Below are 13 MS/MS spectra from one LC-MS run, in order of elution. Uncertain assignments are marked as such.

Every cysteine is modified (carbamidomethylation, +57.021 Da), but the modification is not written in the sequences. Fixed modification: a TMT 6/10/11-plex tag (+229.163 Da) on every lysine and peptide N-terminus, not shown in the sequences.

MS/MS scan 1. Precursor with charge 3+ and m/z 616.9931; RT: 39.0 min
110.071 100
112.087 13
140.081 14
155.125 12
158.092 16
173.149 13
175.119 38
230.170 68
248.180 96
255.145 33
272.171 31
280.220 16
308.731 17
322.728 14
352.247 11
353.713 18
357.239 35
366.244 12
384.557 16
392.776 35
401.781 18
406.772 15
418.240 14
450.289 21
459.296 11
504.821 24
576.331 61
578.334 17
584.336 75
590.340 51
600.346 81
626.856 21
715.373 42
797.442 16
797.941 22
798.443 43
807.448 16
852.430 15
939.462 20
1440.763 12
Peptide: KGS(+79.97)VSHDTVQPR [confident, 99%]
Modified residues: phosphorylation on S3 | From protein: RalBP1-associated Eps domain-containing protein 1 (REPS1, Q96D71) | Measured neutral mass: 1847.957 Da
Ions assigned: 110.071 [immonium H], 600.346 [y5+], 584.336 [parent-H3PO4+++], 230.170 [intact tag], 576.331 [b7-H3PO4++], 715.373 [y6+], 175.119 [y1+], 357.239 [b3-H3PO4++], 255.145 [y2-NH3+], 272.171 [y2+], 626.856 [b8-H3PO4++], 450.289 [b5-H3PO4++], 939.462 [y8+], 158.092 [y1-NH3+], 852.430 [y7+], 406.772 [b4-H3PO4++], 322.728 [b2++], 112.087 [immonium R-NH3]

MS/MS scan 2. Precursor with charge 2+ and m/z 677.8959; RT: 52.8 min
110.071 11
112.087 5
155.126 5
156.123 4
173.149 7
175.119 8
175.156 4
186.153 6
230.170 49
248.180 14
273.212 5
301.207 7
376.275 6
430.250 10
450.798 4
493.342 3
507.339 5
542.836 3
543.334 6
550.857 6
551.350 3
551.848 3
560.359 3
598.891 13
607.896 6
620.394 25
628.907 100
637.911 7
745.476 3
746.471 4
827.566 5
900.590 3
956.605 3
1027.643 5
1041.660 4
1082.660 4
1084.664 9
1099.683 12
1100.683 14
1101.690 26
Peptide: AELKLS(+79.97)R [confident, 99%]
Modified residues: phosphorylation on S6 | From protein: Ankyrin repeat and SAM domain-containing protein 1A (ANKS1A, Q92625) | Measured neutral mass: 1353.777 Da
Ions assigned: 628.907 [parent-H3PO4++], 230.170 [intact tag], 430.250 [b2+], 175.119 [y1+], 301.207 [b1+], 543.334 [b3+], 827.566 [y5-H3PO4+], 507.339 [b5++], 112.087 [immonium R-NH3], 273.212 [a1+], 450.798 [b4++], 900.590 [b4+], 956.605 [y6-H3PO4+]

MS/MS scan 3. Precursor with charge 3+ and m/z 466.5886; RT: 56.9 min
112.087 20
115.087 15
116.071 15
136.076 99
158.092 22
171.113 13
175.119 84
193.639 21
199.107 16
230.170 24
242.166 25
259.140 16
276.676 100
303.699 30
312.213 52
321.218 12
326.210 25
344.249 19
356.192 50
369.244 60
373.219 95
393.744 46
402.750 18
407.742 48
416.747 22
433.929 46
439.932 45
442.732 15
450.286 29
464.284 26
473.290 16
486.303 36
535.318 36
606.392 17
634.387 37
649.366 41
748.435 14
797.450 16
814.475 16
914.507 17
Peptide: RPS(+79.97)VYLPTR [confident, 99%]
Modified residues: phosphorylation on S3 | From protein: DET1- and DDB1-associated protein 1 (DDA1, Q9BW61) | Measured neutral mass: 1396.744 Da
Ions assigned: 276.676 [b3-H3PO4++], 136.076 [immonium Y], 373.219 [y3+], 175.119 [y1+], 356.192 [y3-NH3+], 407.742 [b5-H3PO4++], 433.929 [parent-H3PO4+++], 649.366 [y5+], 486.303 [y4+], 464.284 [b6-H3PO4++], 326.210 [b4-H3PO4++], 242.166 [b2++], 230.170 [intact tag], 158.092 [y1-NH3+], 193.639 [b1++], 112.087 [immonium R-NH3], 914.507 [y8-H3PO4+], 259.140 [y2-NH3+], 199.107 [int PT], 814.475 [b5-H3PO4+], 748.435 [y6+], 171.113 [int PT-CO]

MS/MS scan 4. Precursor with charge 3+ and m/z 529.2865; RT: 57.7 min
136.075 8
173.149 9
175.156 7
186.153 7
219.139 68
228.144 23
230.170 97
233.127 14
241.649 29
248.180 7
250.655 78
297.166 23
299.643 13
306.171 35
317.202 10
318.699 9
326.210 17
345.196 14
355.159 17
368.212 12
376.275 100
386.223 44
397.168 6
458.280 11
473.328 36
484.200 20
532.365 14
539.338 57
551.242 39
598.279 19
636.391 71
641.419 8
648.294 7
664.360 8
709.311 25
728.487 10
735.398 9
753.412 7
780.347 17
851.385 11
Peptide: SS(+79.97)PQAAVPYK [fairly confident, 95%]
Modified residues: phosphorylation on S2 | From protein: Activity-dependent neuroprotector homeobox protein (ADNP, Q9H2P0) | Measured neutral mass: 1584.838 Da
Ions assigned: 376.275 [y1+], 230.170 [intact tag], 636.391 [y3+], 539.338 [y2+], 386.223 [b2-H3PO4+], 709.311 [b4+], 484.200 [b2+], 780.347 [b5+], 851.385 [b6+], 317.202 [b1+], 318.699 [y3++], 136.075 [immonium Y], 753.412 [b6-H3PO4+]

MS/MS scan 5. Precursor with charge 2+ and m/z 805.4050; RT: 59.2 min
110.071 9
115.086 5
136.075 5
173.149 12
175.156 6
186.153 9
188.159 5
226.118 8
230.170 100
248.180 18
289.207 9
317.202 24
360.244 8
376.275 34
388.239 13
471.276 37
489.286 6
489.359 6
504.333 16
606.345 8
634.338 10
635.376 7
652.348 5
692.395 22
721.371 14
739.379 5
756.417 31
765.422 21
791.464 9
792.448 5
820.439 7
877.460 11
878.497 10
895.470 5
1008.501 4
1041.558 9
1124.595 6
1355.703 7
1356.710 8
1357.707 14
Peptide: SAT(+79.97)YSVGMQK [leaning, 65%]; else SATYS(+79.97)VGMQK [doubtful, 35%]
Localization is not certain.
Measured neutral mass: 1608.795 Da
Ions assigned for the first candidate: 230.170 [intact tag], 471.276 [b3-H3PO4+], 376.275 [y1+], 756.417 [parent-H3PO4++], 317.202 [b1+], 692.395 [y4+], 504.333 [y2+], 721.371 [b5-H3PO4+], 388.239 [b2+], 877.460 [b7-H3PO4+], 878.497 [y6+], 634.338 [b4-H3PO4+], 289.207 [a1+], 791.464 [y5+], 1041.558 [y7+], 360.244 [a2+], 635.376 [y3+], 820.439 [b6-H3PO4+], 1124.595 [y8-H3PO4+], 136.075 [immonium Y], 1008.501 [b8-H3PO4+]

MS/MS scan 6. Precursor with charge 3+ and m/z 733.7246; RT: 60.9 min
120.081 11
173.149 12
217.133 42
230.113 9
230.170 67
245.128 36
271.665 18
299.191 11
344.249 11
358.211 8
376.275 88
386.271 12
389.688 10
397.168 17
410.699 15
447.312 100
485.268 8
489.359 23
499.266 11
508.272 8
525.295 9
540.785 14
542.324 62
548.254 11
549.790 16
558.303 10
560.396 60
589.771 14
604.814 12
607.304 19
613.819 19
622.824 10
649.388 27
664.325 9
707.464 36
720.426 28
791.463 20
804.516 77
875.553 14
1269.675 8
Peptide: RSS(+79.97)PTQETQAPFIAK [leaning, 80%]; else RS(+79.97)SPTQETQAPFIAK [doubtful, 15%]
Localization is not certain.
From protein: Isoform 5 of Zinc finger protein 185 (ZNF185, O15231-5) | Measured neutral mass: 2198.152 Da
Ions assigned for the first candidate: 447.312 [y2+], 376.275 [y1+], 804.516 [y5+], 230.170 [intact tag], 542.324 [b3-H3PO4+], 560.396 [y3+], 217.133 [int PF-CO], 707.464 [y4+], 245.128 [int PF], 613.819 [b9-H3PO4++], 271.665 [b3-H3PO4++], 549.790 [b8-H3PO4++], 410.699 [b5-H2O++], 589.771 [b8-H2O++], 875.553 [y6+], 386.271 [b1+], 499.266 [b7-H3PO4++], 548.254 [b7++], 120.081 [immonium F], 230.113 [int TQ], 358.211 [int PFI]

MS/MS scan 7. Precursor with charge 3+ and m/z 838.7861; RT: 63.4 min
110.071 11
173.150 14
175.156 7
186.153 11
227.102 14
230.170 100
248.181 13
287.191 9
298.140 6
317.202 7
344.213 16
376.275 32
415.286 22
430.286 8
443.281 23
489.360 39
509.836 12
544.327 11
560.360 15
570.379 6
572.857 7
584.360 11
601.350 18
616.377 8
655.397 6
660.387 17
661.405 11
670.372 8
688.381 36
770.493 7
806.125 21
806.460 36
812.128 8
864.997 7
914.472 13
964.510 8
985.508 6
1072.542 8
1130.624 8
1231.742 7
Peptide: GGVTGSPEASISGS(+79.97)KGDLK [fairly confident, 90%]; else GGVTGSPEASIS(+79.97)GSKGDLK [doubtful, 5%]
Localization is not certain.
Modified residues: phosphorylation on S14 | From protein: Neuroblast differentiation-associated protein AHNAK (AHNAK, Q09666) | Measured neutral mass: 2513.336 Da
Ions assigned for the first candidate: 230.170 [intact tag], 489.360 [y2+], 806.460 [parent-H3PO4+++ M+1], 688.381 [b6+], 376.275 [y1+], 443.281 [b3+], 415.286 [a3+], 806.125 [parent-H3PO4+++], 601.350 [b5+], 660.387 [a6+], 344.213 [b2+], 227.102 [int PE], 914.472 [b8+], 509.836 [y5++], 544.327 [b4+], 661.405 [y4+], 287.191 [b1+], 1072.542 [b10+], 670.372 [b6-H2O+], 964.510 [b17-H3PO4++], 616.377 [y8-H3PO4++], 1231.742 [y8-H3PO4+], 864.997 [y13-H3PO4++], 572.857 [y7-H3PO4++], 985.508 [b9+], 298.140 [int PEA]

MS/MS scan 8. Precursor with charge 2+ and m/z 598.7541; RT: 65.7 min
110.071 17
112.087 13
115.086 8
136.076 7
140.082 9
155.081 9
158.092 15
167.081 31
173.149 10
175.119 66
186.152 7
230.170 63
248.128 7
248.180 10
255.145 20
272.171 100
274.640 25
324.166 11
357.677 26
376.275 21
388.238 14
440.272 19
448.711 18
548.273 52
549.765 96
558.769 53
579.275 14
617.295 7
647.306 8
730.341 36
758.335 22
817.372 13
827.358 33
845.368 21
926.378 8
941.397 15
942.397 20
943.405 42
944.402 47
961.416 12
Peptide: LS(+79.97)TM(+15.99)S(+79.97)PR [leaning, 65%]; else LST(+79.97)M(+15.99)S(+79.97)PR [doubtful, 30%]
Localization is not certain.
From protein: MORC family CW-type zinc finger protein 4 (MORC4, Q8TE76) | Measured neutral mass: 1195.494 Da
Ions assigned for the first candidate: 272.171 [y2+], 549.765 [parent-H3PO4++], 175.119 [y1+], 230.170 [intact tag], 730.341 [a4+], 827.358 [b5-H3PO4+], 758.335 [b4+], 255.145 [y2-NH3+], 158.092 [y1-NH3+], 112.087 [immonium R-NH3]

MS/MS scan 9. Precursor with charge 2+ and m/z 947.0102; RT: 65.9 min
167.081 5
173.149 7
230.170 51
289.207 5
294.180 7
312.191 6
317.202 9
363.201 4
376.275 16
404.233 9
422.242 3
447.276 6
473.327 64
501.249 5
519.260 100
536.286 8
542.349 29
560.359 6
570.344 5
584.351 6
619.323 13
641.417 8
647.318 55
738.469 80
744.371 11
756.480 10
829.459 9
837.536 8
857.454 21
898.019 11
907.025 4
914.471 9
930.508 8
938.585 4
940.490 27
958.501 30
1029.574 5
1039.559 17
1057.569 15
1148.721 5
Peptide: SSDQPLTVPVS(+79.97)PK [confident, 99%]
Modified residues: phosphorylation on S11 | From protein: Targeting protein for Xklp2 (TPX2, Q9ULW0) | Measured neutral mass: 1892.006 Da
Ions assigned: 519.260 [b3+], 738.469 [y5-H3PO4+], 473.327 [y2+], 647.318 [b4+], 230.170 [intact tag], 958.501 [b7+], 542.349 [y3-H3PO4+], 940.490 [b7-H2O+], 857.454 [b6+], 1039.559 [b8-H2O+], 376.275 [y1+], 1057.569 [b8+], 619.323 [a4+], 744.371 [b5+], 898.019 [parent-H3PO4++], 317.202 [b1+], 829.459 [a6+], 404.233 [b2+], 641.417 [y4-H3PO4+], 930.508 [a7+], 837.536 [y6-H3PO4+], 294.180 [int PLT-H2O], 312.191 [int PLT], 501.249 [b3-H2O+], 289.207 [a1+], 1029.574 [a8+], 1148.721 [y9-H3PO4+], 938.585 [y7-H3PO4+]

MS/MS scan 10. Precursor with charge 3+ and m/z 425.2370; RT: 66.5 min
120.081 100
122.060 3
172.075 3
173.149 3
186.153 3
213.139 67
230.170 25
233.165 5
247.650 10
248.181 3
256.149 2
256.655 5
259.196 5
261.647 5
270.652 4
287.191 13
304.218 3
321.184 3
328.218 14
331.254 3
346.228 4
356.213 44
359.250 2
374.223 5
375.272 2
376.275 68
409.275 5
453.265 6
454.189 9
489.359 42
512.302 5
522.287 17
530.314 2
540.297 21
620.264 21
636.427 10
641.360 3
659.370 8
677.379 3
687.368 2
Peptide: GS(+79.97)PSFLK [confident, 99%]
Modified residues: phosphorylation on S2 | From protein: Protein FAM83B (FAM83B, Q5T0W9) | Measured neutral mass: 1272.689 Da
Ions assigned: 120.081 [immonium F], 376.275 [y1+], 356.213 [b2-H3PO4+], 489.359 [y2+], 230.170 [intact tag], 540.297 [b4-H3PO4+], 620.264 [b4-H2O+], 287.191 [b1+], 636.427 [y3+], 454.189 [b2+], 453.265 [b3-H3PO4+], 259.196 [a1+], 359.250 [y1-NH3+], 687.368 [b5-H3PO4+]

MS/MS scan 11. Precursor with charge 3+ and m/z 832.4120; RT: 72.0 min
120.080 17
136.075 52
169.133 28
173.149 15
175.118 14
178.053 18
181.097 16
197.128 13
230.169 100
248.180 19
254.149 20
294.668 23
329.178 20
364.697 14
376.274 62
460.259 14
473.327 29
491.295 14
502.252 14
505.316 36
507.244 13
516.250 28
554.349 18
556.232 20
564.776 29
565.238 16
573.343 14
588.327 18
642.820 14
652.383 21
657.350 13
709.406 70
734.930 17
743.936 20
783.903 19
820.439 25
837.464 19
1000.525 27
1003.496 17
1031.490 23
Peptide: RSDS(+79.97)ASSEPVGIYQGFEK [fairly confident, 95%]
Modified residues: phosphorylation on S4 | From protein: Protein kinase C delta type (PRKCD, Q05655) | Measured neutral mass: 2494.214 Da
Ions assigned: 230.169 [intact tag], 709.406 [y4+], 376.274 [y1+], 136.075 [immonium Y], 505.316 [y2+], 564.776 [b9-H3PO4++], 169.133 [int PV-CO], 516.250 [b8-H3PO4++], 1000.525 [y6+], 820.439 [y5-NH3+], 294.668 [b3++], 1031.490 [b8-H3PO4+], 652.383 [y3+], 329.178 [b4-H3PO4++], 254.149 [int PVG], 556.232 [b8-H2O++], 837.464 [y5+], 588.327 [b3+], 120.080 [immonium F], 565.238 [b8++], 364.697 [b5-H3PO4++], 642.820 [b11-H3PO4++], 197.128 [int PV], 657.350 [b4-H3PO4+]

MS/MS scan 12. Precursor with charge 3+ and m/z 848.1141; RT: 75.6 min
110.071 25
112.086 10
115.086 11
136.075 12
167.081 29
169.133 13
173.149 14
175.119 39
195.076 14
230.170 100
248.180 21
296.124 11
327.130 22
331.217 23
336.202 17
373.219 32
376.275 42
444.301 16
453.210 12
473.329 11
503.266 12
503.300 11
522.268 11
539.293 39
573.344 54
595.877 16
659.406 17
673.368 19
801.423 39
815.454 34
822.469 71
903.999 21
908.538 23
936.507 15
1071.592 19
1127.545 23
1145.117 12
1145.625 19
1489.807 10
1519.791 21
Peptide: TLEPVRPPVVPNDYVPS(+79.97)PTR [confident, 98%]
Modified residues: phosphorylation on S17 | From protein: Abl interactor 2 (ABI2, Q9NYB9) | Measured neutral mass: 2541.320 Da
Ions assigned: 230.170 [intact tag], 822.469 [b13++], 573.344 [b3+], 801.423 [y7-H3PO4+], 539.293 [y5-H3PO4+], 175.119 [y1+], 815.454 [parent-H3PO4+++], 373.219 [y3+], 908.538 [b6-NH3+], 331.217 [b1+], 1127.545 [y10-H3PO4+], 327.130 [int PND], 903.999 [b14++], 1519.791 [y14-H3PO4+], 659.406 [b10++], 444.301 [b2+], 936.507 [y17-H3PO4++], 136.075 [immonium Y], 503.300 [b7-NH3++], 112.086 [immonium R-NH3]

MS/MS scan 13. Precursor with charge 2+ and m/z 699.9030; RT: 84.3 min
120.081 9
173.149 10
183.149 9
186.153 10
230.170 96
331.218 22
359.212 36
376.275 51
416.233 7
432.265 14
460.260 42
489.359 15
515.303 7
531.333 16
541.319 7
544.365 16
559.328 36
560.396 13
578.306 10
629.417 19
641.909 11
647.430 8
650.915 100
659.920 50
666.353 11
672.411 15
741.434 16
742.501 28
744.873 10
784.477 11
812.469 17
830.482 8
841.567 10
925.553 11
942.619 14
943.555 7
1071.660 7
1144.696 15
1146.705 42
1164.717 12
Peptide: ETVLS(+79.97)ALK [confident, 99%]
Modified residues: phosphorylation on S5 | Measured neutral mass: 1397.791 Da
Ions assigned: 650.915 [parent-H3PO4++], 230.170 [intact tag], 376.275 [y1+], 460.260 [b2+], 359.212 [b1+], 559.328 [b3+], 742.501 [y5-H3PO4+], 331.218 [a1+], 629.417 [y4-H3PO4+], 812.469 [b6-H3PO4+], 531.333 [a3+], 741.434 [b5-H3PO4+], 672.411 [b4+], 489.359 [y2+], 942.619 [y7-H3PO4+], 432.265 [a2+], 560.396 [y3+], 925.553 [b7-H3PO4+], 841.567 [y6-H3PO4+], 541.319 [b3-H2O+]

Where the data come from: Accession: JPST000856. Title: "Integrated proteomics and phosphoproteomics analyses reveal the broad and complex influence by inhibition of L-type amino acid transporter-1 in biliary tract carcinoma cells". Sample species: Homo sapiens. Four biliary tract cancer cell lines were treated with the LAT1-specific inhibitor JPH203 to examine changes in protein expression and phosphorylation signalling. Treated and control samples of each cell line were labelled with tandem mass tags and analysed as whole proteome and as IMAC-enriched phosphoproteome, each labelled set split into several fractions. The sample: strain: HuCCT1; material: biliary tract cancer cells; extract: IMAC phosphopeptide enrichment. Protein digestion was performed with trypsin. Data were collected on Q Exactive.